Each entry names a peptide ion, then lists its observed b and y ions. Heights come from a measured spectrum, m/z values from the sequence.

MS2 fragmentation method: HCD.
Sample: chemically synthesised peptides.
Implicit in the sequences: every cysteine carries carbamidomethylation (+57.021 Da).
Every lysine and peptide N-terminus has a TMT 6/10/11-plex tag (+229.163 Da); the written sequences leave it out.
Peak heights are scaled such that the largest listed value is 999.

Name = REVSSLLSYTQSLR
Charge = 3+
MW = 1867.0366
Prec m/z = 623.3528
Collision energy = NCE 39
(175.119, 490) y1;
(193.639, 50) b1²⁺;
(258.161, 110) b2²⁺;
(288.203, 70) y2;
(307.695, 40) b3²⁺;
(351.211, 90) b4²⁺;
(375.235, 120) y3;
(386.271, 60) b1;
(394.727, 470) b5²⁺;
(451.269, 360) b6²⁺;
(503.294, 180) y4;
(507.811, 270) b7²⁺;
(515.314, 40) b2;
(551.327, 230) b8²⁺;
(604.341, 440) y5;
(614.382, 20) b3;
(632.859, 70) b9²⁺;
(683.382, 70) b10²⁺;
(701.414, 50) b4;
(747.412, 30) b11²⁺;
(767.405, 360) y6;
(788.446, 280) b5;
(790.928, 20) b12²⁺;
(847.470, 30) b13²⁺;
(854.437, 999) y7;
(901.530, 290) b6;
(967.521, 380) y8;
(1014.615, 60) b7;
(1080.605, 70) y9;
(1101.646, 70) b8;
(1167.637, 50) y10;
(1254.669, 30) y11;
(1264.710, 10) b9;
(1353.737, 20) y12;
(1482.780, 20) y13
//

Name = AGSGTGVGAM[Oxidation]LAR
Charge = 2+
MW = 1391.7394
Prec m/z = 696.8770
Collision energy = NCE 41
(175.119, 999) y1;
(246.156, 170) y2;
(301.207, 450) b1;
(358.229, 210) b2;
(359.240, 220) y3;
(445.261, 190) b3;
(502.282, 170) b4;
(577.313, 10) y5;
(603.330, 240) b5;
(634.334, 10) y6;
(660.351, 849) b6;
(759.420, 400) b7;
(790.424, 10) y8;
(816.441, 619) b8;
(887.478, 609) b9;
(1034.514, 50) b10;
(1035.525, 20) y11;
(1092.547, 20) y12
//

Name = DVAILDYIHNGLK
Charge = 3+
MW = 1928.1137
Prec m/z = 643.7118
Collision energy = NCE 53
(345.197, 659) b1;
(376.276, 260) y1;
(444.266, 539) b2;
(489.360, 40) y2;
(515.303, 999) b3;
(546.381, 130) y3;
(628.387, 380) b4;
(660.424, 100) y4;
(741.471, 60) b5;
(797.483, 10) y5;
(856.498, 280) b6;
(1019.561, 10) b7
//